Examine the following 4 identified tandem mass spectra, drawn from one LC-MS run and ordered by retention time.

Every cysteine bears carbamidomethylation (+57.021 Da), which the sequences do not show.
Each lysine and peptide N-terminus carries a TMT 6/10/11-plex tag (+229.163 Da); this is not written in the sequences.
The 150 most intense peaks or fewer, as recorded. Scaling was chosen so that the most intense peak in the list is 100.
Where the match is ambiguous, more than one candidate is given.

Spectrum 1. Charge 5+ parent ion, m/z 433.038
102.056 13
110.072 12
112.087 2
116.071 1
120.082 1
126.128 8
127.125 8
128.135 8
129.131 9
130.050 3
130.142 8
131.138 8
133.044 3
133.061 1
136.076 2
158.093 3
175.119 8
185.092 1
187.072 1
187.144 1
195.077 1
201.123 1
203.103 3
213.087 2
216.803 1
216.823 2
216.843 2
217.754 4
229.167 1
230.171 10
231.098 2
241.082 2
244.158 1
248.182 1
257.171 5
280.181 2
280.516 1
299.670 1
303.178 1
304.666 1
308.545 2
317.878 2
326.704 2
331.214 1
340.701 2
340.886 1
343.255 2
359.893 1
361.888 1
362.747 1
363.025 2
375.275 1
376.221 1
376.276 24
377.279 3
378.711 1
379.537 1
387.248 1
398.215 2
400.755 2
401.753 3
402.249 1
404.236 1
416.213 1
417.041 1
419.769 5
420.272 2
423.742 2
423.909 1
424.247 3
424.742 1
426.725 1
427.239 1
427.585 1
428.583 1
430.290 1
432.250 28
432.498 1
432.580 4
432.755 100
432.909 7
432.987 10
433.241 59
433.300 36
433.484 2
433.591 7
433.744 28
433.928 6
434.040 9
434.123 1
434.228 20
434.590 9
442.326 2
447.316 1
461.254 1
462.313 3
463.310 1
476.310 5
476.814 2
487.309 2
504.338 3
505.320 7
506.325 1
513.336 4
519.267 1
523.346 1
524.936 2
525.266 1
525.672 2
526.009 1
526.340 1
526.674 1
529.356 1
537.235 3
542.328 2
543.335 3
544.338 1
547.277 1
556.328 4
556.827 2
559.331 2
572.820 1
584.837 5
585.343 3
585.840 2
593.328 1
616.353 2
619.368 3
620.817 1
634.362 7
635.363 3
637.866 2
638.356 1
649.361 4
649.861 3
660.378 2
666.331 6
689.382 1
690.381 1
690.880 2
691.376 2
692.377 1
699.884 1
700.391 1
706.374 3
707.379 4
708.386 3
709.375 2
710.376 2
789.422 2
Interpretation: KHNLCGETEEEK [firm]
Share of listed intensity explained: 27%; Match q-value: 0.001; Residues the ladder does not order: K1-H2
Fragment matches: 102.056 imm(E), 110.072 imm(H), 126.128 reporter, 127.125 reporter, 128.135 reporter, 129.131 reporter, 130.142 reporter, 131.138 reporter, 133.044 imm(C(cam)), 230.171 tag ion, 244.158 y2-H2O^2+, 280.181 b3^3+, 280.516 b3^3+ isotope, 317.878 b4^3+, 362.747 b2^2+, 376.276 y1, 377.279 y1 isotope, 419.769 b3^2+, 420.272 b3^2+ isotope, 476.310 b4^2+, 476.814 b4^2+ isotope, 487.309 y2-H2O, 505.320 y2, 506.325 y2 isotope, 556.328 b5^2+, 556.827 b5^2+ isotope, 584.837 b6^2+, 585.343 b6^2+ isotope, 585.840 b6^2+ 2nd isotope, 616.353 y3-H2O, 634.362 y3, 635.363 y3 isotope, 649.361 b7^2+, 649.861 b7^2+ isotope, 690.880 b8-H2O^2+, 691.376 b8-H2O^2+ isotope, 699.884 b8^2+, 700.391 b8^2+ isotope

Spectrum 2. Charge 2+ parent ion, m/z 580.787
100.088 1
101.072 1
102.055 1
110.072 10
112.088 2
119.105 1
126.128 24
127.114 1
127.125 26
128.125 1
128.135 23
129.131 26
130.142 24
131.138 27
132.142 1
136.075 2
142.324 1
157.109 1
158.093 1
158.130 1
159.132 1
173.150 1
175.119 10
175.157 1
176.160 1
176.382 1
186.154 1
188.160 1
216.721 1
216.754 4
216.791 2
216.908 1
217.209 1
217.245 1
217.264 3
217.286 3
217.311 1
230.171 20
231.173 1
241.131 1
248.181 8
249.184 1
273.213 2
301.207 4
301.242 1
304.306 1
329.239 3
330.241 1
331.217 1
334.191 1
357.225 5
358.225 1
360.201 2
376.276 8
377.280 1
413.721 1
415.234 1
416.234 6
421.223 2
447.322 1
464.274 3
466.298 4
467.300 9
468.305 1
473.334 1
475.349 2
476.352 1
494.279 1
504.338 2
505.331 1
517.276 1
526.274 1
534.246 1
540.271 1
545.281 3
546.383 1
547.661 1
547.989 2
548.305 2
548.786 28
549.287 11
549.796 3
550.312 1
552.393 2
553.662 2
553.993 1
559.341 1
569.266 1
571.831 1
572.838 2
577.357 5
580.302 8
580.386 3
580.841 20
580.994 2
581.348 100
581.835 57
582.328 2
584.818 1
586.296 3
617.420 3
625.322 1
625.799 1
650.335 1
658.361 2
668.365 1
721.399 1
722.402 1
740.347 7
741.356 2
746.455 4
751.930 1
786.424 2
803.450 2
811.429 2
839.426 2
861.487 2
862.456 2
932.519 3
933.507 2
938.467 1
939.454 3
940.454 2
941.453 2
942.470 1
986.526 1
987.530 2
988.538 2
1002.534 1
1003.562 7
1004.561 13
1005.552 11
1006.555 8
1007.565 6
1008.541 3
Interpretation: TYMDVM(ox)R [good]
Share of listed intensity explained: 37%; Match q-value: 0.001; Residues the ladder does not order: none
Fragment matches: 112.088 imm(R-NH3), 126.128 reporter, 127.125 reporter, 128.125 reporter, 128.135 reporter, 129.131 reporter, 130.142 reporter, 131.138 reporter, 132.142 reporter isotope, 136.075 imm(Y), 157.109 y1-H2O, 158.093 y1-NH3, 175.119 y1, 230.171 tag ion, 231.173 tag ion isotope, 331.217 b1, 357.225 y3-CH4SO, 358.225 y3-CH4SO isotope, 421.223 y3, 494.279 b2, 548.786 p-CH4SO^2+, 549.287 p-CH4SO^2+ isotope, 625.322 b3, 740.347 b4, 741.356 b4 isotope, 839.426 b5

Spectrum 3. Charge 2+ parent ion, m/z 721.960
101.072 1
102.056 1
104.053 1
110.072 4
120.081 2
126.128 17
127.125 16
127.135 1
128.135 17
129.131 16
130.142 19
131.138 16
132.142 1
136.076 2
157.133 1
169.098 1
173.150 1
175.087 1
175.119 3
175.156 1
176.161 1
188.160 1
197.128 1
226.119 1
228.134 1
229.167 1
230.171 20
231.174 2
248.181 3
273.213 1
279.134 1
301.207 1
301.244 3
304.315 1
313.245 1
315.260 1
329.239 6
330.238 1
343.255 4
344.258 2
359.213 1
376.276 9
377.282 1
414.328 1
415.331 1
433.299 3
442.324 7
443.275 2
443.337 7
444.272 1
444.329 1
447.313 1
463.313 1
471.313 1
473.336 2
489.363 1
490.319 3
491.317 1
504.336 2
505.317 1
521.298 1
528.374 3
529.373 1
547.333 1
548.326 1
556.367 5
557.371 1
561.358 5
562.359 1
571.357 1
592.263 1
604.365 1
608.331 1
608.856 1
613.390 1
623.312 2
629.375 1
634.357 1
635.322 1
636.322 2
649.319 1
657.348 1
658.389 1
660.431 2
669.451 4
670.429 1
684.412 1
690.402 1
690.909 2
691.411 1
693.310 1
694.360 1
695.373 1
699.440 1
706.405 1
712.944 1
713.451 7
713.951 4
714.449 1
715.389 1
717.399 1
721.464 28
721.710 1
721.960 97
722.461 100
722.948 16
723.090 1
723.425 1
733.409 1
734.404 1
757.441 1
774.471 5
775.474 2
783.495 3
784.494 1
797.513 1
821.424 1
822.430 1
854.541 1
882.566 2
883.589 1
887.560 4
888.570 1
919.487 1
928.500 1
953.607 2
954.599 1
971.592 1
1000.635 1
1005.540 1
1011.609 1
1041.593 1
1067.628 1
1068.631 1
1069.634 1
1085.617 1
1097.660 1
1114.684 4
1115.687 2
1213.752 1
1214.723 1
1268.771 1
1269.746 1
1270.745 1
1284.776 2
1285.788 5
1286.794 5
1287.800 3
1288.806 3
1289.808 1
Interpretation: VNIINVANK [firm]
Share of listed intensity explained: 70%; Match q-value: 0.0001; Residues the ladder does not order: none
Fragment matches: 126.128 reporter, 127.125 reporter, 127.135 reporter, 128.135 reporter, 129.131 reporter, 130.142 reporter, 131.138 reporter, 132.142 reporter isotope, 230.171 tag ion, 231.174 tag ion isotope, 301.244 a1, 329.239 b1, 376.276 y1, 377.282 y1 isotope, 490.319 y2, 491.317 y2 isotope, 528.374 a3, 529.373 a3 isotope, 556.367 b3, 557.371 b3 isotope, 561.358 y3, 562.359 y3 isotope, 660.431 y4, 669.451 b4, 713.451 p-NH3^2+, 713.951 p-NH3^2+ isotope, 714.449 p-NH3^2+ 2nd isotope, 721.960 p^2+, 722.461 p^2+ isotope, 757.441 y5-NH3, 774.471 y5, 775.474 y5 isotope, 783.495 b5, 784.494 b5 isotope, 882.566 b6, 887.560 y6, 888.570 y6 isotope, 953.607 b7, 1000.635 y7, 1097.660 y8-NH3, 1114.684 y8, 1115.687 y8 isotope

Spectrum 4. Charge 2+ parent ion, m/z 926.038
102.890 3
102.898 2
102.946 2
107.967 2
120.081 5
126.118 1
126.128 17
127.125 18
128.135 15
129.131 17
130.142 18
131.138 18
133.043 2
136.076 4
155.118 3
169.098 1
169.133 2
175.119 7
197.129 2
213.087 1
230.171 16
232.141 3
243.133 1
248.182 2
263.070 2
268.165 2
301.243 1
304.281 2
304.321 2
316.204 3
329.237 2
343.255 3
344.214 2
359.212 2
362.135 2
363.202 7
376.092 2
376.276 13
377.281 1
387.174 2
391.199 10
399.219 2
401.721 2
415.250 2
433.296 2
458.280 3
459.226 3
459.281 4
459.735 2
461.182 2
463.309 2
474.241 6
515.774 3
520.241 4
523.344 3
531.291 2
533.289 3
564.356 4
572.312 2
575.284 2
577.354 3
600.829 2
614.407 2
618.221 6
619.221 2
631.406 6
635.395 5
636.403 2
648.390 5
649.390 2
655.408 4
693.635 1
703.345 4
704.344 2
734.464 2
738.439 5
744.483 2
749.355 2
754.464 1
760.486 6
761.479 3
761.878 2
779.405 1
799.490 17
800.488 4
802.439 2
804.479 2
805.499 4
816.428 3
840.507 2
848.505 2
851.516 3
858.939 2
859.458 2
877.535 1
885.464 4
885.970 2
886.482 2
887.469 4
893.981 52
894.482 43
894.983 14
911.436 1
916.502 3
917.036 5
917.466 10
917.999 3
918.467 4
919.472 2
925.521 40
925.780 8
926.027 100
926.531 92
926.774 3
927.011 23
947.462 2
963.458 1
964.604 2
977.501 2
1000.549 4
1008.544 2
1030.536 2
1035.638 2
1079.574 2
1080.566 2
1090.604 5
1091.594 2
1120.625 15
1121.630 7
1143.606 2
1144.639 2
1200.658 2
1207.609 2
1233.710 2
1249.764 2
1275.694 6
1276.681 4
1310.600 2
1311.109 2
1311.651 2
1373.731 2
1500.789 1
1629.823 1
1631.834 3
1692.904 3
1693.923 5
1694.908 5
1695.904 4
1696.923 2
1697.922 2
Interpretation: EDQTLALLSQFK [firm]
Share of listed intensity explained: 21%; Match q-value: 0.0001; Residues the ladder does not order: none
Fragment matches: 120.081 imm(F), 126.118 reporter, 126.128 reporter, 127.125 reporter, 128.135 reporter, 129.131 reporter, 130.142 reporter, 131.138 reporter, 230.171 tag ion, 359.212 b1, 376.276 y1, 377.281 y1 isotope, 474.241 b2, 523.344 y2, 703.345 b4, 704.344 b4 isotope, 738.439 y4, 816.428 b5, 851.516 y5, 887.469 b6, 917.036 p-H2O^2+, 964.604 y6, 1000.549 b7, 1035.638 y7, 1200.658 b9, 1249.764 y9

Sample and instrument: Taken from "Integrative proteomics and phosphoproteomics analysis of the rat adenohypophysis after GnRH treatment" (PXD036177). Source organism: Rattus norvegicus. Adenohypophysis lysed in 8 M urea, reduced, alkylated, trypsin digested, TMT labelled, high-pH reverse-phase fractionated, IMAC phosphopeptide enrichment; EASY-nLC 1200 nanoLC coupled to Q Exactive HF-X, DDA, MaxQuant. Conditions of this sample: material: adenohypophysis; multiplexed conditions: negative control and GnRH (gonadorelin) treated. Digestion: trypsin. The technique used to fragment the peptides was HCD.